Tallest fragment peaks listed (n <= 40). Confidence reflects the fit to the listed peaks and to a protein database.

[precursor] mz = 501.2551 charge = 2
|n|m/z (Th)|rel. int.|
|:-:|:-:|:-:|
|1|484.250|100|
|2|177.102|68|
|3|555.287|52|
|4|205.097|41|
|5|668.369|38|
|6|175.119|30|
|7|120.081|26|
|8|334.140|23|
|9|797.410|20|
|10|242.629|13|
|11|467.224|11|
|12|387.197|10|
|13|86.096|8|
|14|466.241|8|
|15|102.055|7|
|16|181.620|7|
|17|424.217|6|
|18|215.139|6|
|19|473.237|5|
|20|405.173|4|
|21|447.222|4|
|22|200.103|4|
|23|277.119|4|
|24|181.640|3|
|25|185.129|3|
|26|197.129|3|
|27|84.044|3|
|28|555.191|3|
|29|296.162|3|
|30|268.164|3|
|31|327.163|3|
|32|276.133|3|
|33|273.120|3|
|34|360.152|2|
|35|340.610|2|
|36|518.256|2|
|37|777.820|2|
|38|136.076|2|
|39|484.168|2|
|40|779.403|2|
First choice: GFELAPPDR (prob. 99%)
Modified residues: none | Formula: C45H68N12O14 | Calculated monoisotopic mass: 1000.4978 Da | Mass error: -2.1 ppm | Intensity explained: 88% | Peptide ends: one end was not made by the enzyme | Order not fixed by the main ion series: G1-F2, P7-D8
Interpreted peaks: 175.119 (y1) | 387.197 (y3) | 484.250 (y4) | 242.629 (y4++) | 555.287 (y5) | 668.369 (y6) | 797.410 (y7) | 205.097 (b2) | 334.140 (b3) | 447.222 (b4) | 518.256 (b5) | 273.120 (y2-NH3) | 466.241 (y4-H2O) | 467.224 (y4-NH3) | 779.403 (y7-H2O) | 177.102 (a2) | 185.129 (LA internal) | 277.119 (FE internal) | 84.044 (imm. E-H2O) | 86.096 (imm. L/I) | 102.055 (imm. E) | 120.081 (imm. F)

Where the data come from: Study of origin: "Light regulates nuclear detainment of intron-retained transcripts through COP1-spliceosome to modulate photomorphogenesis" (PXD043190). Organism(s): Arabidopsis thaliana. Conditions of this sample: genotype: DCS2 overexpression (YFP tag); treatment: immunoprecipitation bait DCS2 (YFP tag). The digest was prepared with trypsin. Note that the data were acquired on Orbitrap Fusion with HCD fragmentation.